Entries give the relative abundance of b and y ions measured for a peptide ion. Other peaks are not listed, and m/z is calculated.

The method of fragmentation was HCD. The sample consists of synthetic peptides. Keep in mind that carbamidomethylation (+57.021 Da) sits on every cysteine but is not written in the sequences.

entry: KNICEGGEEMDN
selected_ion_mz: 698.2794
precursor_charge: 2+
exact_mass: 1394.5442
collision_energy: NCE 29
moz: [133.061,243.145,248.088,356.229,379.128,516.260,645.302,759.345,888.388,1017.431,1148.471,1263.498]
rel: [71.0,15.2,100.0,30.0,23.3,17.0,36.1,14.9,49.1,71.4,42.6,30.9]
annotation: ["y1","b2","y2","b3","y3","b4","b5","b7","b8","b9","b10","b11"]

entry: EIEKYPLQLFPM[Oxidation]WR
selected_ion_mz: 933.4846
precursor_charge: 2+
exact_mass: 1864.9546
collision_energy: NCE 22
moz: [175.119,243.134,372.177,500.271,605.286,663.335,683.852,747.900,752.355,812.421,865.439,868.963,873.472,1001.530,1106.582,1114.614,1203.634,1261.683,1366.698]
rel: [2.5,2.0,11.3,24.9,30.6,73.1,10.9,24.3,16.9,21.0,12.0,6.2,5.8,7.8,2.6,10.2,100.0,19.1,23.2]
annotation: ["y1","b2","b3","b4","y4","b5","y10^2+","y11^2+","y5","y12^2+","y6","y13^2+","b7","b8","y8","b9","y9","b10","y10"]

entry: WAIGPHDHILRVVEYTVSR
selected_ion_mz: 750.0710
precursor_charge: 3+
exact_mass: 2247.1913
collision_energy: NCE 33
moz: [175.119,258.124,371.208,428.229,462.267,611.351,625.330,662.341,667.893,736.423,754.373,777.368,793.936,853.441,862.466,910.992,939.503,952.510,996.045,1031.563]
rel: [16.0,68.4,3.1,1.9,2.6,7.5,16.4,2.4,7.1,81.9,9.8,3.5,21.9,9.0,16.8,44.4,100.0,6.7,51.0,18.0]
annotation: ["y1","b2","b3","b4","y4","y10^2+","y5","b6","y11^2+","y12^2+","y6","b7","y13^2+","y7","y14^2+","y15^2+","y16^2+","y8","y17^2+","y18^2+"]

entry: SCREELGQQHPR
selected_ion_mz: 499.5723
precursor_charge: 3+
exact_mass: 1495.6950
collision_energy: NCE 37
moz: [175.119,205.119,248.070,267.110,272.172,331.632,333.178,361.688,388.174,404.171,409.231,416.685,418.230,480.714,533.214,537.289,544.743,547.273,613.273,625.323,662.256,665.348,705.339,722.369,775.340,832.362,835.453,960.420,1088.479,1093.538]
rel: [30.2,8.6,4.9,3.8,100.0,14.3,1.0,6.9,2.8,7.3,44.4,2.2,1.6,1.6,15.1,46.0,1.1,3.3,1.3,4.7,91.6,14.9,28.8,40.6,23.6,32.7,5.1,20.0,14.5,1.2]
annotation: ["y1","y3^2+","b2","b4^2+","y2","b5^2+","y5^2+","y6^2+","b6^2+","b3","y3","b7^2+","y7^2+","b8^2+","b4","y4","b9^2+","y9^2+","b10^2+","y10^2+","b5","y5","y11^2+","y6","b6","b7","y7","b8","b9","y9"]

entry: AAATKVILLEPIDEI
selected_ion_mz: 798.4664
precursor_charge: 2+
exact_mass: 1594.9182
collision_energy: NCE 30
moz: [132.102,143.081,214.119,261.145,315.166,376.171,441.295,443.261,489.255,505.816,542.330,554.342,586.308,655.414,715.351,768.498,881.582,941.519,1010.624,1107.677,1220.761,1335.788]
rel: [5.1,4.7,4.5,4.2,6.8,13.3,2.7,6.9,4.1,5.0,23.4,5.8,100.0,38.5,18.3,38.6,46.6,4.0,81.0,2.6,10.3,5.8]
annotation: ["y1","b2","b3","y2","b4","y3","b9^2+","b5","y4","b10^2+","b6","b11^2+","y5","b7","y6","b8","b9","y8","b10","b11","b12","b13"]